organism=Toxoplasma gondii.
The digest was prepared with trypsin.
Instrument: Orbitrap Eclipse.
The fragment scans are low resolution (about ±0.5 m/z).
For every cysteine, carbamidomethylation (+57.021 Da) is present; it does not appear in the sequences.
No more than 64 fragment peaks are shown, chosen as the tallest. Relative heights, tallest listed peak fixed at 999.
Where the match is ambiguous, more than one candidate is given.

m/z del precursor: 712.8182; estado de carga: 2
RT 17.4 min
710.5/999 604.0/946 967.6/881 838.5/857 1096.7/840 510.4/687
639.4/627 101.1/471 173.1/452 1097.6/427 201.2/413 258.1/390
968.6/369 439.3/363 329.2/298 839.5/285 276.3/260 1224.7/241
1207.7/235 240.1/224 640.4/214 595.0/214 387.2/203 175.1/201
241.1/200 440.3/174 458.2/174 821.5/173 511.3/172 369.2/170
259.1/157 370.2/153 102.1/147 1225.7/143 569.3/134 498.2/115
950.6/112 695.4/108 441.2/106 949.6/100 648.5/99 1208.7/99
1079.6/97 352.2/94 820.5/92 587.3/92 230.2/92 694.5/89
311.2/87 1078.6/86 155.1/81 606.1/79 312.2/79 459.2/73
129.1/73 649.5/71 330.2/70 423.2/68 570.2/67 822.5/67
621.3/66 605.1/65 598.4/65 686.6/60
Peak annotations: {"a2": 173.1, "y1": 175.1, "b2": 201.2, "y2": 276.3, "b3-H2O": 311.2, "b3": 329.2, "y3": 439.3, "b4": 458.2, "b4 M+1": 459.2, "y4": 510.4, "y4 M+1": 511.3, "b5-H2O": 569.3, "b5": 587.3, "y10-H2O++": 604.0, "y5-H2O": 621.3, "y5": 639.4, "y5 M+1": 640.4, "y6": 710.5, "y7-H2O": 820.5, "y7-NH3": 821.5, "y7-NH3 M+1": 822.5, "y7": 838.5, "y7 M+1": 839.5, "y8-H2O": 949.6, "y8-NH3": 950.6, "y8": 967.6, "y8 M+1": 968.6, "y9-H2O": 1078.6, "y9-NH3": 1079.6, "y9": 1096.7, "y9 M+1": 1097.6, "y10-NH3": 1207.7, "y10-NH3 M+1": 1208.7, "y10": 1224.7, "y10 M+1": 1225.7}
Best hit: AEQEEQAEAYTR
Assignment confidence: 99%
PTMs: none | Share of listed intensity explained: 74% | Backbone bonds with an ion: 10 of 11 | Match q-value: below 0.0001 | Source protein: Uncharacterized protein (TGME49_313380, A0A125YKB4) | Protein positions: 133-144 | Protein's organism: Toxoplasma gondii | Residues whose order the peaks leave open: A1-E2